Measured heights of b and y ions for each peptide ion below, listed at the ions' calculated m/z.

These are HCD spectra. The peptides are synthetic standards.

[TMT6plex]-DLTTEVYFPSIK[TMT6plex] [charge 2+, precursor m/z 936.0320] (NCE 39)
> 345.197	639 b1
> 376.276	609 y1
> 458.281	290 b2
> 489.360	170 y2
> 559.329	260 b3
> 576.392	80 y3
> 660.377	160 b4
> 673.445	999 y4
> 789.419	619 b5
> 820.513	260 y5
> 888.488	460 b6
> 983.576	160 y6
> 1051.551	310 b7
> 1082.645	60 y7
> 1198.619	140 b8
> 1211.687	30 y8
> 1312.735	30 y9
> 1413.783	20 y10

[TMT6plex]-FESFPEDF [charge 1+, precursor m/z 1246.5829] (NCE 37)
> 166.086	30 y1
> 281.113	20 y2
> 377.239	370 b1
> 506.281	959 b2
> 507.209	70 y4
> 593.313	999 b3
> 740.382	210 b4
> 837.434	20 b5
> 966.477	30 b6
> 1081.504	70 b7

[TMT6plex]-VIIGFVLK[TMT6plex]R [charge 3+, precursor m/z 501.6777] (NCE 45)
> 175.119	919 y1
> 266.692	20 y2^2+
> 323.234	40 y3^2+
> 329.239	999 b1
> 372.768	40 y4^2+
> 442.323	949 b2
> 446.303	10 y5^2+
> 474.813	80 y6^2+
> 531.355	130 y7^2+
> 532.377	50 y2
> 555.407	310 b3
> 587.897	180 y8^2+
> 612.428	999 b4
> 645.461	80 y3
> 744.529	70 y4
> 759.497	430 b5
> 858.565	130 b6
> 891.598	60 y5
> 948.619	370 y6
> 971.649	40 b7
> 1061.703	240 y7
> 1174.787	150 y8

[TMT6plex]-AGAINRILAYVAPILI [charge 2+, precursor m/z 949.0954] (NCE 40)
> 132.102	30 y1
> 245.186	170 y2
> 301.207	170 b1
> 358.229	70 b2
> 429.266	220 b3
> 455.323	30 y4
> 519.835	170 b8^2+
> 542.350	220 b4
> 555.353	500 b9^2+
> 636.885	999 b10^2+
> 656.393	90 b5
> 678.424	20 y12^2+
> 686.419	589 b11^2+
> 721.938	470 b12^2+
> 770.485	130 y14^2+
> 812.494	70 b6
> 827.006	20 b14^2+
> 925.578	20 b7
> 1038.662	20 b8
> 1109.699	90 b9
> 1272.763	120 b10
> 1371.831	60 b11
> 1442.868	60 b12
> 1468.925	10 y13

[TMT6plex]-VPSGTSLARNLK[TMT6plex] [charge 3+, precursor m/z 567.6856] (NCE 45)
> 329.239	999 b1
> 376.276	589 y1
> 380.256	20 y4^2+
> 415.774	30 y5^2+
> 426.291	20 b2
> 472.316	20 y6^2+
> 489.360	240 y2
> 513.323	90 b3
> 515.832	30 y7^2+
> 549.827	40 b9^2+
> 570.345	160 b4
> 594.867	50 y9^2+
> 603.403	320 y3
> 606.849	10 b10^2+
> 638.383	110 y10^2+
> 663.391	30 b11^2+
> 671.393	140 b5
> 686.909	759 y11^2+
> 758.425	240 b6
> 830.541	20 y5
> 871.509	50 b7
> 942.546	30 b8
> 1030.657	30 y7
> 1131.705	10 y8
> 1188.726	50 y9
> 1275.758	60 y10
> 1372.811	80 y11

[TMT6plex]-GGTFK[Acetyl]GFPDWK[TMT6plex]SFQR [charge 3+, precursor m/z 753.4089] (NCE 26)
> 175.119	90 y1
> 287.192	20 b1
> 303.178	10 y2
> 381.721	40 b5^2+
> 410.232	60 b6^2+
> 445.261	10 b3
> 447.772	20 y5^2+
> 537.278	20 y4
> 540.811	999 y6^2+
> 589.806	10 b9^2+
> 592.329	20 b4
> 646.851	130 y8^2+
> 720.385	30 y9^2+
> 748.896	40 y10^2+
> 762.435	50 b5
> 819.456	80 b6
> 861.474	40 b11^2+
> 894.536	10 y5
> 904.990	20 b12^2+
> 966.525	60 b7
> 986.518	20 y14^2+
> 1042.554	50 b14^2+
> 1178.604	180 b9
> 1292.695	40 y8

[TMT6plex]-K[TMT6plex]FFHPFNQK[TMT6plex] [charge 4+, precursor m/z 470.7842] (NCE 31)
> 309.692	10 y3^2+
> 340.213	50 b4^3+
> 367.752	30 b2^2+
> 372.564	20 b5^3+
> 376.276	170 y1
> 421.587	30 b6^3+
> 431.753	210 y5^2+
> 441.286	250 b3^2+
> 459.601	50 b7^3+
> 502.287	10 b8^3+
> 504.334	120 y2
> 509.816	999 b4^2+
> 618.377	390 y3
> 631.876	20 b6^2+
> 688.898	20 b7^2+
> 765.446	90 y4
> 862.498	30 y5
> 881.565	40 b3

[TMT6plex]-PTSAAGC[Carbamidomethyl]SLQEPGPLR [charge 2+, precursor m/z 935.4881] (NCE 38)
> 175.119	220 y1
> 385.256	50 y3
> 428.271	160 b2
> 442.277	40 y4
> 515.303	240 b3
> 539.330	999 y5
> 586.340	210 b4
> 657.377	230 b5
> 668.373	40 y6
> 714.398	110 b6
> 796.431	50 y7
> 874.429	100 b7
> 909.515	50 y8
> 961.461	140 b8
> 996.547	30 y9
> 1074.545	80 b9
> 1202.604	120 b10
> 1213.599	110 y11
> 1284.636	60 y12
> 1331.646	100 b11
> 1355.674	80 y13
> 1442.706	40 y14
> 1695.857	40 b15

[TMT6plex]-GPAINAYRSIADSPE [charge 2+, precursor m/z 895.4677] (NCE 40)
> 148.060	40 y1
> 245.113	999 y2
> 287.192	639 b1
> 332.145	100 y3
> 384.244	100 b2
> 455.282	599 b3
> 536.809	200 b8^2+
> 568.366	390 b4
> 580.325	100 b9^2+
> 636.867	50 b10^2+
> 672.385	90 b11^2+
> 682.409	360 b5
> 729.899	889 b12^2+
> 753.446	340 b6
> 773.415	50 b13^2+
> 821.941	10 b14^2+
> 874.427	60 y8
> 916.509	130 b7
> 1037.490	30 y9
> 1072.610	10 b8
> 1108.527	40 y10
> 1159.642	20 b9
> 1222.570	50 y11
> 1335.654	20 y12
> 1406.691	10 y13
> 1458.790	40 b12
> 1503.744	40 y14

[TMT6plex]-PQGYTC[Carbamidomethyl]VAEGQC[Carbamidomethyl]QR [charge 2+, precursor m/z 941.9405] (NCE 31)
> 175.119	380 y1
> 303.178	90 y2
> 455.282	549 b2
> 463.208	90 y3
> 512.303	270 b3
> 591.267	40 y4
> 648.288	999 y5
> 675.366	390 b4
> 776.414	240 b5
> 777.331	130 y6
> 848.368	290 y7
> 936.445	290 b6
> 947.436	130 y8
> 1035.513	360 b7
> 1106.550	350 b8
> 1107.467	210 y9
> 1208.515	190 y10
> 1235.593	440 b9
> 1292.614	100 b10
> 1371.578	60 y11
> 1420.673	90 b11
> 1428.599	170 y12

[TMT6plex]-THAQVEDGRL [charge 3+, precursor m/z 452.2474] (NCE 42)
> 132.102	30 y1
> 234.642	679 b2^2+
> 270.161	140 b3^2+
> 288.203	30 y2
> 331.218	649 b1
> 334.190	210 b4^2+
> 345.224	689 y3
> 444.233	10 y8^2+
> 460.251	210 y4
> 468.277	999 b2
> 505.759	30 b7^2+
> 534.270	20 b8^2+
> 539.314	410 b3
> 589.294	260 y5
> 667.372	60 b4
> 688.362	180 y6
> 816.421	40 y7
> 887.458	20 y8
> 1010.510	30 b7

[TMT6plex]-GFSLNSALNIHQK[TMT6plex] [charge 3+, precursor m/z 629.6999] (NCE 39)
> 287.192	40 b1
> 321.200	470 y3^2+
> 376.276	949 y1
> 377.742	40 y4^2+
> 434.260	80 b2
> 434.764	40 y5^2+
> 491.306	70 y6^2+
> 504.334	999 y2
> 521.292	310 b3
> 570.340	30 y8^2+
> 634.376	370 b4
> 641.393	809 y3
> 692.383	30 b11^2+
> 748.419	330 b5
> 754.477	100 y4
> 835.451	350 b6
> 868.520	180 y5
> 906.488	549 b7
> 981.604	60 y6
> 1019.572	160 b8
> 1133.615	340 b9
> 1246.699	60 b10

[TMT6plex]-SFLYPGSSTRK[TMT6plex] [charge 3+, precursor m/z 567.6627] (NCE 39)
> 266.692	20 y2^2+
> 317.202	320 b1
> 360.732	50 y4^2+
> 376.276	370 y1
> 404.248	30 y5^2+
> 432.759	20 y6^2+
> 464.271	679 b2
> 481.285	470 y7^2+
> 532.377	20 y2
> 562.817	280 y8^2+
> 577.355	999 b3
> 619.359	110 y9^2+
> 663.356	90 b10^2+
> 692.893	190 y10^2+
> 720.457	30 y4
> 740.418	589 b4
> 864.510	70 y6
> 894.492	30 b6
> 961.563	509 y7
> 981.524	90 b7
> 1124.626	80 y8